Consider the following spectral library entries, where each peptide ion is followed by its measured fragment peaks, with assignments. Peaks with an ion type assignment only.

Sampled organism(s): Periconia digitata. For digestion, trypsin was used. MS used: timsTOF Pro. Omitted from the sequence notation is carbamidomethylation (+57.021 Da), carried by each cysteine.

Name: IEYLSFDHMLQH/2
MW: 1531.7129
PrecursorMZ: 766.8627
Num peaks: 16
406.194 29 b3
637.291 13 y10-NH3++
665.321 17 y5
701.811 13 y11-NH3++
780.342 29 y6
868.400 11 b7
927.412 49 y7
1005.452 11 b8
1014.441 78 y8
1127.525 46 y9
1136.510 20 b9
1249.595 15 b10
1290.586 100 y10
1377.648 25 b11
1419.615 34 y11
1532.708 999 parent
Chance of being right: 99%